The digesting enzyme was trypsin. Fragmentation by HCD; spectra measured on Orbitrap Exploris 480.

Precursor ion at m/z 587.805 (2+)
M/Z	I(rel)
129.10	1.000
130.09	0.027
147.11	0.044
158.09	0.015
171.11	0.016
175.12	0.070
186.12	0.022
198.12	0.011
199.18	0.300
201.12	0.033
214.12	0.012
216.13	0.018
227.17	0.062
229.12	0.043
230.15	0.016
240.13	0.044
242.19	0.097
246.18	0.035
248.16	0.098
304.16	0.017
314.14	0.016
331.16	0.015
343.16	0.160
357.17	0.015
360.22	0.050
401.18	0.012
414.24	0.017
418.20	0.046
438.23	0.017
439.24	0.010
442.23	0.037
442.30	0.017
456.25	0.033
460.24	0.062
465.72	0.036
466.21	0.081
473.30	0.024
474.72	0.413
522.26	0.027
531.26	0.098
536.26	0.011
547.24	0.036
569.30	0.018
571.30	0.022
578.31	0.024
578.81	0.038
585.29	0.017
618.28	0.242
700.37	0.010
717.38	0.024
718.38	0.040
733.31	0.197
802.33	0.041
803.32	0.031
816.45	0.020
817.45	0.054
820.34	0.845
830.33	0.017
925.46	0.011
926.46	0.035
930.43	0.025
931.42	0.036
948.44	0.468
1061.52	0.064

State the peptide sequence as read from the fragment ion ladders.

For precursor m/z 587.805 and charge 2+: neutral mass 1173.595 Da.

y series, read from the C-terminus, starting from water plus a proton (19.018):
y1 175.12: +156.10 = R
y2 304.16: +129.04 = E
y3 418.20: +114.04 = N
y4 547.24: +129.04 = E
y5 618.28: +71.04 = A
y6 733.31: +115.03 = D
y7 820.34: +87.03 = S
y8 948.44: +128.10 = K
y9 1061.52: +113.08 = L/I
Delta (MH+ - last y): 113.08 = L/I

b series, read from the N-terminus, beginning at a proton (1.007):
b2 227.17: +226.16 = a mass that would fit L/I + L/I
b4 442.30: +215.13 = a gap that fits K + S (order open)

Assigned peptide ILKSDAENER, theoretical mass 1173.599 Da. Telling L from I takes more than these masses.

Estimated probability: 99%
Peak assignments: 820.34 = y7, 948.44 = y8, 474.72 = y8^2, 199.18 = a2, 618.28 = y5, 733.31 = y6, 531.26 = y9^2, 242.19 = internal LK, 466.21 = y8-NH3^2, 175.12 = y1, 1061.52 = y9, 227.17 = b2, 418.20 = y3, 802.33 = y7-H2O, 578.81 = prec-H2O^2, 465.72 = y8-H2O^2, 931.42 = y8-NH3, 547.24 = y4, 803.32 = y7-NH3, 522.26 = y9-H2O^2, 930.43 = y8-H2O, 216.13 = internal KS, 304.16 = y2, 442.30 = b4, 158.09 = y1-NH3, 331.16 = internal KSD, 401.18 = y3-NH3, 198.12 = internal KS-H2O